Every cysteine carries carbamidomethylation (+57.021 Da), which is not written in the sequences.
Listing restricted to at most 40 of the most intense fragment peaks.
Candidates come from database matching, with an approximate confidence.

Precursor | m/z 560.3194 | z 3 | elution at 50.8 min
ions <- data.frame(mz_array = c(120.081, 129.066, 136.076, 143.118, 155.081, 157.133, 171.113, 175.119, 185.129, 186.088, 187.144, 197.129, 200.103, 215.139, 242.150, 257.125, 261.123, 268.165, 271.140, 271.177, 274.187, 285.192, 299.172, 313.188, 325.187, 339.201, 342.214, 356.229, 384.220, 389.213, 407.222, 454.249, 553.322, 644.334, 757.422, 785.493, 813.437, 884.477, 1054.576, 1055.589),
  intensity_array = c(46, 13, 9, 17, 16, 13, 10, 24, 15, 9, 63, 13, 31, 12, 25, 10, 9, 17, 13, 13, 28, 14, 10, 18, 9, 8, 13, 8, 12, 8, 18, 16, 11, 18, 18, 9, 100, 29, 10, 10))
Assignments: y_7 at 813.437, b_3 at 200.103, y_8 at 884.477, internal-GAL at 242.150, y_1 at 175.119, y_7^2 at 407.222, b_4 at 313.188, y_4 at 454.249, a_4 at 285.192, b_2 at 129.066, b_5 at 384.220, y_5 at 553.322, internal-LGAG at 299.172, y_10 at 1054.576, immonium Y at 136.076, internal-GAG at 186.088, a_5 at 356.229, internal-GLAP at 339.201
Suggested sequence: AGALALGAGLAPYVHAAR
Confidence: very high, 99%
Lower-ranked matches: none
Modifications: none | Matched intensity: 49% | Bond coverage: 10 of 17 | Precursor neutral mass: 1677.936 Da | Residues whose order the peaks leave open: A1-G2, L6-A8, G9-L10, P12-Y13, H15-A17

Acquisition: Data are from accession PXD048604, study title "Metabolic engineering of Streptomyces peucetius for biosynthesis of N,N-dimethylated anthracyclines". Organism: Streptomyces peucetius subsp. caesius. Peptides were generated by digestion with trypsin. The measurements used Q Exactive HF as the mass spectrometer and HCD for fragmentation.